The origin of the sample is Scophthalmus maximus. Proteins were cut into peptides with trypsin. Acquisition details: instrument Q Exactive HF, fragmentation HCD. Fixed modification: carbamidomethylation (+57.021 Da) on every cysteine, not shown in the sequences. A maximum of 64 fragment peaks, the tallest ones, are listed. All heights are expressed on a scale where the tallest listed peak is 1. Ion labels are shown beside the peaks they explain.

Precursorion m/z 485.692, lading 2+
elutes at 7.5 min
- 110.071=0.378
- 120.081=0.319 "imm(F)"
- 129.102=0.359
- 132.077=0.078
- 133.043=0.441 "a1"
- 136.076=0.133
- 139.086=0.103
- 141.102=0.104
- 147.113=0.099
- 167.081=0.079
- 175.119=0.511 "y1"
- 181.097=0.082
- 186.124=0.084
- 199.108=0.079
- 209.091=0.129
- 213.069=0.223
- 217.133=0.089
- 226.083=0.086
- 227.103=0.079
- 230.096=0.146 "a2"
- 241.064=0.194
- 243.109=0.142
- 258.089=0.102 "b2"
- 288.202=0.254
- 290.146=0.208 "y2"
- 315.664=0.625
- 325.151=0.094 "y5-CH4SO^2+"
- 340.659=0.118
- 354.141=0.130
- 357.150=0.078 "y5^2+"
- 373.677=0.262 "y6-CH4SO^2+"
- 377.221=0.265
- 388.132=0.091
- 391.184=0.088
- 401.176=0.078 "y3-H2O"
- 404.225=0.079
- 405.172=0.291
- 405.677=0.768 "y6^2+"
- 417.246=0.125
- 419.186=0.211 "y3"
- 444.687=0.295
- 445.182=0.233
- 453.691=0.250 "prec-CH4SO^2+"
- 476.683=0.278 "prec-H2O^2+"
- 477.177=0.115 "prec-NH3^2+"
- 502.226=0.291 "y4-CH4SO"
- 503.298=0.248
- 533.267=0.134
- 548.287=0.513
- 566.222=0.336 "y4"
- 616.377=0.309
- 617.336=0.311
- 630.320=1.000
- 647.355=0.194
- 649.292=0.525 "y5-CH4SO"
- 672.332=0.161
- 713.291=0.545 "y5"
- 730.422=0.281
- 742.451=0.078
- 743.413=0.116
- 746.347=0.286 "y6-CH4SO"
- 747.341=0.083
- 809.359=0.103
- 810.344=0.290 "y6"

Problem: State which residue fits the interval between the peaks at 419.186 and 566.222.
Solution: They sit 147.036 apart, and that matches methionine (M) with oxidation (residue mass 147.035).

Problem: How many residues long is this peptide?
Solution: Number of residues: 7.

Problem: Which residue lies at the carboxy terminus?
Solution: It is arginine (R).

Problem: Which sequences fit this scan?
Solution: CPFM(ox)EDR (confidence 99%)